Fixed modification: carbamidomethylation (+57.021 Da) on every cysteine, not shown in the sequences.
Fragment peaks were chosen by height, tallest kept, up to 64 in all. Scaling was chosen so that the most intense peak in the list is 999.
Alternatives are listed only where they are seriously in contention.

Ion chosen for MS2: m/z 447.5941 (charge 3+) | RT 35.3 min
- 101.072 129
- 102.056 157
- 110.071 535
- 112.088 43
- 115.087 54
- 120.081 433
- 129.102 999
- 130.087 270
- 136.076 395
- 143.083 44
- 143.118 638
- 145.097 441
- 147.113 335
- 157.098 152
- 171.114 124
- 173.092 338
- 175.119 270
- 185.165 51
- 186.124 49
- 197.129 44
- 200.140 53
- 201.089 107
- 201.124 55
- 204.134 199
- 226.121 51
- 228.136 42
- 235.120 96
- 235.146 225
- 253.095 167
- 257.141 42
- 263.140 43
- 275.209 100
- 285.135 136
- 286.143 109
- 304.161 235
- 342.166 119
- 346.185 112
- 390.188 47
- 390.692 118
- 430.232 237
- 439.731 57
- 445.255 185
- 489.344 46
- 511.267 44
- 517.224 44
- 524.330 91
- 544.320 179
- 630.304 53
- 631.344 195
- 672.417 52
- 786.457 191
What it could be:
1. AVGVEVNKVVGNR (confident, 99%)
Chemical formula: C57H101N19O18
Calculated monoisotopic mass: 1339.7572 Da
Precursor mass error: +2.4 ppm
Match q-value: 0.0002
Observed mass: 1339.760 Da
Residues the ladder does not order: A1-V2, V4-V6, G11-N12
Ions assigned:
102.056	imm. E
112.088	imm. R-NH3
143.118	a2
171.114	b2
175.119	y1
200.140	a3
228.136	b3
286.143	internal GVE
346.185	y3
445.255	y4
544.320	y5
672.417	y6
786.457	y7

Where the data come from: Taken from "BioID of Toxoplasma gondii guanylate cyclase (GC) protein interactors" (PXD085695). Taxon: Toxoplasma gondii RH. Recorded for this sample: strain: RH; material: tachyzoites (purified from human foreskin fibroblasts); treatment: biotin 160 µM; time: 18 h; medium: D10 medium on human foreskin fibroblasts; extract: streptavidin pull-down of biotinylated proteins, on-bead trypsin digest. The proteins underwent trypsin digestion. What were the spectra measured on? Q Exactive.